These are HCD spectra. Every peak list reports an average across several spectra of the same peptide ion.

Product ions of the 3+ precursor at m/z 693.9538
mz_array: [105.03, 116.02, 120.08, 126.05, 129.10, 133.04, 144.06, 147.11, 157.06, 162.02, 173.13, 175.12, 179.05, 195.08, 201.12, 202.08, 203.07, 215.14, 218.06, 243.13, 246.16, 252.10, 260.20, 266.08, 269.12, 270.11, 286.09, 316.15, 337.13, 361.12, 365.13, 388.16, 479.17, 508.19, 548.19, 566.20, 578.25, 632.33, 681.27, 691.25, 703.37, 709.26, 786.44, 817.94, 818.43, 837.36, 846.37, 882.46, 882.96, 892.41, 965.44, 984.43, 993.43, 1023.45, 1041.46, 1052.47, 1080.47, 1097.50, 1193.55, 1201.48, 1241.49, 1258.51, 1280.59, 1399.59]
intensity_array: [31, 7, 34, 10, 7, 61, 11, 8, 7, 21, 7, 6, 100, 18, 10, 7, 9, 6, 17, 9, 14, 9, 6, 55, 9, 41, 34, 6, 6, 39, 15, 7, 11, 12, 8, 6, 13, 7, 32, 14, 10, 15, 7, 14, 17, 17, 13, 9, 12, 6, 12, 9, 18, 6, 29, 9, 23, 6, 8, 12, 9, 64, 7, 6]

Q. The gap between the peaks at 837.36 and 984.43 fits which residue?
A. The distance between the peaks is 147.07, which fits the residue mass of phenylalanine (F), 147.07.

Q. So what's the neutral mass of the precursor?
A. Evaluating 3 × (m/z − 1.00728) gives 2078.840 Da.

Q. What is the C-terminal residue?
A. Residue: cysteine (C).

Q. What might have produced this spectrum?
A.
1. (ac)-TC(cam)GFNSIGC(cam)GFRPGNFSC(cam) - 99%

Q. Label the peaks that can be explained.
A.
m/z 120.08: imm F
m/z 133.04: imm C(cam)
m/z 144.06: b1
m/z 173.13: int. SI-CO
m/z 179.05: y1
m/z 201.12: int. SI
m/z 202.08: int. NS
m/z 218.06: int. C(cam)G
m/z 266.08: y2
m/z 269.12: int. PGN
m/z 286.09: b2-H2O
m/z 361.12: b3
m/z 365.13: int. C(cam)GF
m/z 388.16: int. IGC(cam)G
m/z 479.17: int. C(cam)GFN
m/z 508.19: b4
m/z 566.20: y5-H2O
m/z 681.27: y6
m/z 691.25: b6-H2O
m/z 709.26: b6
m/z 837.36: y7
m/z 984.43: y8
m/z 1023.45: y9-H2O
m/z 1041.46: y9
m/z 1201.48: y10
m/z 1241.49: y11-NH3
m/z 1258.51: y11
m/z 1399.59: b12